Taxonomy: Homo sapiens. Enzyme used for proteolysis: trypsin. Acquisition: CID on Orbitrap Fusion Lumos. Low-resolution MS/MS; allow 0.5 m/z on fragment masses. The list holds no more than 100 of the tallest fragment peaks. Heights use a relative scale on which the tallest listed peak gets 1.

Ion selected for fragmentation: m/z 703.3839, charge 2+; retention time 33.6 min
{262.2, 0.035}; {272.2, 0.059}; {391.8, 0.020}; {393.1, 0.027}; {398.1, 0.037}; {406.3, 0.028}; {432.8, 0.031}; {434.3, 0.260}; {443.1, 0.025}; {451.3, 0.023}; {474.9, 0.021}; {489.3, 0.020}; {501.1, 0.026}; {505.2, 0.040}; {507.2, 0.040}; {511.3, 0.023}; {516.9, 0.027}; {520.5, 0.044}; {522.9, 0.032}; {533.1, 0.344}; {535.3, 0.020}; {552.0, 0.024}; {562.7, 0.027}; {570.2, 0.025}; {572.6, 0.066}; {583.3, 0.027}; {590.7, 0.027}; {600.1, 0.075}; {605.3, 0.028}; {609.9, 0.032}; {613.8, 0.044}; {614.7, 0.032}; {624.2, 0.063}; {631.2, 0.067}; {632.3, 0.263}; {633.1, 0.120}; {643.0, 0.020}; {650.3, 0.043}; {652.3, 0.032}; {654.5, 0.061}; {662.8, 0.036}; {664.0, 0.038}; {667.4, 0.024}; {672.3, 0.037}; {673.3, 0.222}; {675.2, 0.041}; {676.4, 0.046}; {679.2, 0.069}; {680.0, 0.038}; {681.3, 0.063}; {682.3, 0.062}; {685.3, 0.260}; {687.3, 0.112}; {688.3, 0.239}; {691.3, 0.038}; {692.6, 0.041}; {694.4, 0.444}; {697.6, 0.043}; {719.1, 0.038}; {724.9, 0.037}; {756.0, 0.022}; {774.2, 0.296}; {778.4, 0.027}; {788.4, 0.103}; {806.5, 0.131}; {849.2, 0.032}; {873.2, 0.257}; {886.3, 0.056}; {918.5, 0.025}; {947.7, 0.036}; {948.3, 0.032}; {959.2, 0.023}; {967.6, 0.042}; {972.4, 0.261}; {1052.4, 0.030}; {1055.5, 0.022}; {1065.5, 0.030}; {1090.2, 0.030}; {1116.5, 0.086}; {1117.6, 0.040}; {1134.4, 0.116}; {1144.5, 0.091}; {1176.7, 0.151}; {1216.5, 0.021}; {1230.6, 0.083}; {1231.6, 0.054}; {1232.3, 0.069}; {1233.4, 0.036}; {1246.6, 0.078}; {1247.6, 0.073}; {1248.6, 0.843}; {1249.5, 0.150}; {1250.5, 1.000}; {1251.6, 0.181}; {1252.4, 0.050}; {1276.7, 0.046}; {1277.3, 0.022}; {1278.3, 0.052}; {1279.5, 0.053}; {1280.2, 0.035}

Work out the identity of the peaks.
272.2 y2+ +PR, 600.1 y6+, 687.3 y7+ +S, 774.2 y8+ +S, 873.2 y9+ +V, 972.4 y10+ +V, 434.3 b1+ +(+304.21)-E, 533.1 b2+ +V, 632.3 b3+ +V, 806.5 b5+ +SS, 1134.4 b9+, 788.4 b5-H2O+, 1116.5 b9-H2O+, 406.3 a1+, 505.2 a2+, 691.3 a4+, 694.4 precursor-H2O++, 1117.6 b9-H2O+ 13C

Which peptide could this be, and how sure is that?
(+304.21)-EVVSSPGSSPR (confidence 0.99)

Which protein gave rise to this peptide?
Striated muscle preferentially expressed protein kinase (SPEG, Q15772), residues 2937 to 2947.

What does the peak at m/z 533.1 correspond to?
m/z 533.1 is identified as b2+, representing the first 2 residues (EV), charge 1+.

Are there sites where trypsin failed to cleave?
No site was missed.